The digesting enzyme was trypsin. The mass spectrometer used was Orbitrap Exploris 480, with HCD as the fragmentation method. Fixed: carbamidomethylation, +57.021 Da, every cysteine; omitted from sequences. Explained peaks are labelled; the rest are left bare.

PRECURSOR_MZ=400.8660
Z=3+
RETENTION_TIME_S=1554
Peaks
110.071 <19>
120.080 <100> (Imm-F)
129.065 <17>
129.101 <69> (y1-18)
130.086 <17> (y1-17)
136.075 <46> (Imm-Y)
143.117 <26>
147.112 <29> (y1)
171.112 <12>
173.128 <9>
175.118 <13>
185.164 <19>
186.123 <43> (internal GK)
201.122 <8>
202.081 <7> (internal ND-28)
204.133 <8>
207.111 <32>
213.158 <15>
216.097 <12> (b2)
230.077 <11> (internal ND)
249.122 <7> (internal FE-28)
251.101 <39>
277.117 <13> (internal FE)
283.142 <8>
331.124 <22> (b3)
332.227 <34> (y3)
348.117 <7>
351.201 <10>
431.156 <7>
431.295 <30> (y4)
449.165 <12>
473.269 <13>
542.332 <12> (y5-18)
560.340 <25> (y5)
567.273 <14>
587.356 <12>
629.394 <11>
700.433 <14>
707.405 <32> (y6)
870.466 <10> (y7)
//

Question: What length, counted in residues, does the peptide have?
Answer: 10 residues long.

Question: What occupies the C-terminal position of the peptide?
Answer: Lysine (K).

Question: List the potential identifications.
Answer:
1. TNDYFEVGKK 0.99

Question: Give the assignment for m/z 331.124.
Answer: It is b3 at m/z 331.124: the first 3 residues (TND), charge 1+.